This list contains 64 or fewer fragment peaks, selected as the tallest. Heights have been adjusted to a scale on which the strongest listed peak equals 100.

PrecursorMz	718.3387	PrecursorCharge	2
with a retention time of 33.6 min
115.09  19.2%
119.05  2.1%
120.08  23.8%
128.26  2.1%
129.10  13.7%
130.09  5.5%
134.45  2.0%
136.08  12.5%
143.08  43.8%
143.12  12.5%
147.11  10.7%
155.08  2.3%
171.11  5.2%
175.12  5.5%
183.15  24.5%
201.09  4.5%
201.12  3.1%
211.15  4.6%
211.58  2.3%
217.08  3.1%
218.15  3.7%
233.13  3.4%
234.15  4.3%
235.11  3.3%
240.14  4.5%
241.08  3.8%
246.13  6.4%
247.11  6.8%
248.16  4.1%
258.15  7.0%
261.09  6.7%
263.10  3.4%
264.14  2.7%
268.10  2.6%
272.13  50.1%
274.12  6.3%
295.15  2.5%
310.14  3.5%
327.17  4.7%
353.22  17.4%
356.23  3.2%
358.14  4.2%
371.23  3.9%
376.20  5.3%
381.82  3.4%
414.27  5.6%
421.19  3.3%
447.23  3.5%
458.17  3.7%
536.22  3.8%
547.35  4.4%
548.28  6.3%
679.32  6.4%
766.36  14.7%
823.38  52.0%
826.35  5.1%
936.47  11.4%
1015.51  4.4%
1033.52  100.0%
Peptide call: AAEMPIGSMTASNR, very strong
Formula: C57H98N18O21S2 | Precursor error: +2.3 ppm | Bond coverage: 11 of 13 | Protein: Zinc transporter ZIP12 (SLC39A12, Q504Y0) | Position in protein: 519-532 | Species: Homo sapiens | Neutral mass: 1434.663 Da | Order taken from the database: S12-N13
Fragment ions:
115.09  19.2% <a2>
119.05  2.1% <?>
120.08  23.8% <?>
128.26  2.1% <?>
129.10  13.7% <?>
130.09  5.5% <?>
134.45  2.0% <?>
136.08  12.5% <?>
143.08  43.8% <b2>
143.12  12.5% <internal IG-28>
147.11  10.7% <?>
155.08  2.3% <?>
171.11  5.2% <internal IG>
175.12  5.5% <y1>
183.15  24.5% <internal PI-28>
201.09  4.5% <internal AE>
201.12  3.1% <?>
211.15  4.6% <internal PI>
211.58  2.3% <?>
217.08  3.1% <?>
218.15  3.7% <?>
233.13  3.4% <?>
234.15  4.3% <?>
235.11  3.3% <?>
240.14  4.5% <internal IGS-18>
241.08  3.8% <?>
246.13  6.4% <?>
247.11  6.8% <?>
248.16  4.1% <?>
258.15  7.0% <internal IGS>
261.09  6.7% <internal EM>
263.10  3.4% <?>
264.14  2.7% <?>
268.10  2.6% <?>
272.13  50.1% <b3>
274.12  6.3% <?>
295.15  2.5% <?>
310.14  3.5% <?>
327.17  4.7% <?>
353.22  17.4% <?>
356.23  3.2% <?>
358.14  4.2% <internal EMP>
371.23  3.9% <?>
376.20  5.3% <y3>
381.82  3.4% <?>
414.27  5.6% <?>
421.19  3.3% <?>
447.23  3.5% <y4>
458.17  3.7% <?>
536.22  3.8% <?>
547.35  4.4% <?>
548.28  6.3% <y5>
679.32  6.4% <y6>
766.36  14.7% <y7>
823.38  52.0% <y8>
826.35  5.1% <?>
936.47  11.4% <y9>
1015.51  4.4% <y10-18>
1033.52  100.0% <y10>

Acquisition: Source species: Homo sapiens. Fragmentation | HCD.